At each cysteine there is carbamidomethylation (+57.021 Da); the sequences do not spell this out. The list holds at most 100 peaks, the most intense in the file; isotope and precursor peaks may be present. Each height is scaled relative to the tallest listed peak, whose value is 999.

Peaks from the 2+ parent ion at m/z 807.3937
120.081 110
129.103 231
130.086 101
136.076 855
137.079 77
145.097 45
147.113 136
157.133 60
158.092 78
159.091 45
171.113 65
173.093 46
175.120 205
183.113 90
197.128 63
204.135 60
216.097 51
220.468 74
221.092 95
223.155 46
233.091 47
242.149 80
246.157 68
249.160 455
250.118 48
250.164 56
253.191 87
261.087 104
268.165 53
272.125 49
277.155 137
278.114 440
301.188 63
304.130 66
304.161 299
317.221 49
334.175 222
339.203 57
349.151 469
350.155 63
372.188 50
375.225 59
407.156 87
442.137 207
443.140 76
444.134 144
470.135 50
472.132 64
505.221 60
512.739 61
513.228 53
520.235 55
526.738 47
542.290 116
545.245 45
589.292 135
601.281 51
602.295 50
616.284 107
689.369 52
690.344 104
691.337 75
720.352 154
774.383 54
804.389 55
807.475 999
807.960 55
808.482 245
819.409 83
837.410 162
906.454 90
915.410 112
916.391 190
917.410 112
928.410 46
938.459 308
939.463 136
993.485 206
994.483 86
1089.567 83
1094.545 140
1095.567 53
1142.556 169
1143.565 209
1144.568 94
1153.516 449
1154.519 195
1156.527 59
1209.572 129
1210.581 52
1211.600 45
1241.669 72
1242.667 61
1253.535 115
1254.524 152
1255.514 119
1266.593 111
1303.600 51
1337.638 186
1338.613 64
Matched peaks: 136.076 -> imm(Y), 249.160 -> a2, 938.459 -> y8, 129.103 -> y1-H2O, 334.175 -> b3, 1337.638 -> y13, 837.410 -> y7, 1094.545 -> y10, 277.155 -> b2, 939.463 -> y8 13C, 147.113 -> y1, 589.292 -> y5, 1209.572 -> y11, 120.081 -> imm(F), 690.344 -> y6, 130.086 -> y1-NH3, 407.156 -> int. YGAD, 819.409 -> y7-H2O, 137.079 -> imm(Y) 13C, 250.164 -> a2 13C, 520.235 -> b5, 1210.581 -> y11 13C, 272.125 -> int. DGV
Interpretation: IYGADGVTFTNQAEK
Match confidence: 99%
Modified residues: none; Molecular formula: C71H108N18O25; Calculated mass: 1612.7733 Da; Error: -0.3 ppm; Share of listed intensity explained: 31%; Bond coverage: 9 of 14; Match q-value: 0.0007

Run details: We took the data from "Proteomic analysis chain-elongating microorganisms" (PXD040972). Experimental condition: organism: Clostridium kluyveri-dominated enrichment culture; material: cell pellet; medium: mineral medium. The peptides come from proteins digested with trypsin. The measurements used Q Exactive as the mass spectrometer and HCD for fragmentation.